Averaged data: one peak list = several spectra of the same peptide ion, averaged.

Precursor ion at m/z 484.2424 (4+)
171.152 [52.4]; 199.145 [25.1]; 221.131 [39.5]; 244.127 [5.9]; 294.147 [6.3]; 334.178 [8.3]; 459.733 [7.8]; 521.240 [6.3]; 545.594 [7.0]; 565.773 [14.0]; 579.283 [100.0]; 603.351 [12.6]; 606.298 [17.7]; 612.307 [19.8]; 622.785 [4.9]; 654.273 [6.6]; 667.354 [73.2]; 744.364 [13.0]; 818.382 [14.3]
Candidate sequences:
- VVTFDKNPDNHPYLM(ox)K (0.99)
Modified residues: oxidation on M15
Theoretical neutral mass: 1932.9404 Da
From protein: Protein disulfide-isomerase (PDI, P52588)
Position in protein: 250-265
Protein's organism: Zea mays
Stretches of unproven order: D5-K6, N7-D9, P12-L14, M15-K16
Matched peaks:
171.152 [52.4] = a2; 199.145 [25.1] = b2; 221.131 [39.5] = n/a; 244.127 [5.9] = internal-DK; 294.147 [6.3] = y2; 334.178 [8.3] = y5²⁺; 459.733 [7.8] = y7²⁺; 521.240 [6.3] = internal-PYLM(ox); 545.594 [7.0] = y13³⁺; 565.773 [14.0] = b10²⁺; 579.283 [100.0] = y14³⁺; 603.351 [12.6] = y5-CH4SO; 606.298 [17.7] = n/a; 612.307 [19.8] = y15³⁺; 622.785 [4.9] = y10²⁺; 654.273 [6.6] = n/a; 667.354 [73.2] = y5; 744.364 [13.0] = y12²⁺; 818.382 [14.3] = n/a

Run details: Biological source: Zea mays. Fragment ions were generated by CID.